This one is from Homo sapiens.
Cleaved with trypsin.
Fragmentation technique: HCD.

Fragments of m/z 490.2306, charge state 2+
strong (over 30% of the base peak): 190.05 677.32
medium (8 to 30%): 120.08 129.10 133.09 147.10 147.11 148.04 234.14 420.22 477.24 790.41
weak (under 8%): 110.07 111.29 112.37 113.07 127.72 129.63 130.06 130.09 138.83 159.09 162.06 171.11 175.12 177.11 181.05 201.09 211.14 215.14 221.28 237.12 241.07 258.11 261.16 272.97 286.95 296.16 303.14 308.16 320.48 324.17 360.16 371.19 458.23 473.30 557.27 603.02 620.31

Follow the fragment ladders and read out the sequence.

Precursor (2+) at m/z 490.2306: neutral mass 978.447 Da.

Stepping through the y ions from the C-terminus, beginning from water plus a proton (19.018):
y1 147.11: +128.09 = K
y2 234.14: +87.03 = S
y3 420.22: +186.08 = W
y5 620.31: +200.09 = tentatively A + E, order unknown
y6 677.32: +57.01 = G
y7 790.41: +113.09 = L/I
Last y ion to whole peptide (MH+): 189.04 = M(+15.99) with the terminal +42.01

b ladder as read from the N-terminus, with a proton (1.007) as the base:
b1 190.05: +189.04 = M(+15.99) with the terminal +42.01
b2 303.14: +113.09 = L/I
b3 360.16: +57.02 = G

From these steps alone: (ac)-M(ox)LG<200.09>WSK. Read L as L or I.

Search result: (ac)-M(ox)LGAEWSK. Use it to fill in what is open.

AE weighs 200.080, for the gap of 200.09.
Total: 978.448 Da calculated, 978.447 Da from the precursor.

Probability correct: 0.99
Annotated peaks: 190.05 = b1, 677.32 = y6, 790.41 = y7, 420.22 = y3, 234.14 = y2, 129.10 = y1-H2O, 147.11 = y1, 159.09 = W immonium, 162.06 = a1, 130.09 = y1-NH3, 620.31 = y5, 371.19 = int LGAE, 258.11 = int GAE, 360.16 = b3, 303.14 = b2, 458.23 = parent-CH4SO++, 171.11 = int LG, 201.09 = int AE, 296.16 = b3-CH4SO